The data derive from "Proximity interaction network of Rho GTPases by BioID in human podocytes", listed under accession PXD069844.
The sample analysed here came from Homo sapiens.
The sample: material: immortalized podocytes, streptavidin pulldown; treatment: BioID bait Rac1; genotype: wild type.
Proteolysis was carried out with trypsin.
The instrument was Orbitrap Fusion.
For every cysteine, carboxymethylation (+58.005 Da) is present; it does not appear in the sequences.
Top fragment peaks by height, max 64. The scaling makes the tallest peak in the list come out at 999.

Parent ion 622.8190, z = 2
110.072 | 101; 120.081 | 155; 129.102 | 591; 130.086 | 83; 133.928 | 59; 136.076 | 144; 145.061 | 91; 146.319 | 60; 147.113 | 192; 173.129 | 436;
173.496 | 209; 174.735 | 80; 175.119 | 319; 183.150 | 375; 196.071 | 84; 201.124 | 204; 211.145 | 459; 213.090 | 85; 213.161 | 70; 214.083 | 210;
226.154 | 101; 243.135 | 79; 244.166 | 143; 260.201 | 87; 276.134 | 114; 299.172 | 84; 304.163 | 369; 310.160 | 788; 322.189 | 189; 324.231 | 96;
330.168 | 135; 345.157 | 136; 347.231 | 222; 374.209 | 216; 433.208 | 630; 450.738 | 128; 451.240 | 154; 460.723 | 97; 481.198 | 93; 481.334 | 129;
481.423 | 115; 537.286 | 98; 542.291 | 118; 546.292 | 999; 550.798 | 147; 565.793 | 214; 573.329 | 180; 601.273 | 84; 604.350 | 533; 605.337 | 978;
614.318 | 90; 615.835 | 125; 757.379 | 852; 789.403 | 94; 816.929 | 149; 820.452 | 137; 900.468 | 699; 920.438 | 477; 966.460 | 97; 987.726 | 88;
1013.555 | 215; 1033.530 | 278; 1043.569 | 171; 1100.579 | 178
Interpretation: GSSLK(+226.08)IEER 0.90
PTMs: biotinylation on K5
Molecular formula: C52H89N15O18S
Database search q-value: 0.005
Protein: Caldesmon (CALD1, Q05682)
Residues: 641-649
Protein's organism: Homo sapiens
Measured neutral mass: 1243.623 Da
Residues whose order the peaks leave open: G1-S2
Fragment annotation:
145.06: b2
175.12: y1
214.08: b3-18
304.16: y2
433.21: y3
450.74: y5(2+)
542.29: y7-17(2+)
546.29: y4
550.80: y7(2+)
614.32: parent-17(2+)
900.47: y5
1013.56: y6
1100.58: y7